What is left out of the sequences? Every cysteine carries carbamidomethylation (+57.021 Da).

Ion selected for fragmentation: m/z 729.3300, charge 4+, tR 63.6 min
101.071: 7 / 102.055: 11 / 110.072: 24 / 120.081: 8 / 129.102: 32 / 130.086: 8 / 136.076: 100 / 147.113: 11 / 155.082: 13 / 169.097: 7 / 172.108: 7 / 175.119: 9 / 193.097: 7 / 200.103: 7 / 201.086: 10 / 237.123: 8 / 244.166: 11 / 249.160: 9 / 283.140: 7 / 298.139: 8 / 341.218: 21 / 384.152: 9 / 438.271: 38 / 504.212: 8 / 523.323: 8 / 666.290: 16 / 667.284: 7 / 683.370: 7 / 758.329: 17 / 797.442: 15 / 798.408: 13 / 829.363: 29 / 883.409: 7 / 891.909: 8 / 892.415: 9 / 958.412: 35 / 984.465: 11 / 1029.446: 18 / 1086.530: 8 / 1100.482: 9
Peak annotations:
147.113  y1
523.323  y4
797.442  y6
1086.530  y9
891.909  y15^2
200.103  b2
958.412  b17^2
129.102  y1-18
130.086  y1-17
283.140  b3-18
504.212  b5-17
666.290  b6-18
101.071  a1
172.108  a2
169.097  PA internal
201.086  AE internal
298.139  PAE internal
384.152  YGY internal
102.055  E immonium
110.072  H immonium
120.081  F immonium
136.076  Y immonium
892.415  y15^2 M+1
Candidate peptides: {"QATYGYYLGN[+0.9840]PAEFHDSSDHHTFKK": "80%", "QATYGYYLGNPAEFHDSSDHHTFKK at M+1": "5%"}
Deamidation and a 13C precursor both add about 1 Da.
Source protein: Reticulocalbin-1 (RCN1, Q15293)
Neutral mass: 2913.291 Da

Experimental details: The sample material stems from Homo sapiens. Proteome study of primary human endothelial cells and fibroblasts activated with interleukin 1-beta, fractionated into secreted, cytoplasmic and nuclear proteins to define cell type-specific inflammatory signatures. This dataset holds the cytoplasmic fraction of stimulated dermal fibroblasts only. Sample details: material: primary fibroblasts; treatment: interleukin 1-beta; extract: cytoplasmic fraction; method: Q Exactive, data-dependent, label-free. Proteins were subjected to digestion with trypsin. Fragmentation was done with HCD.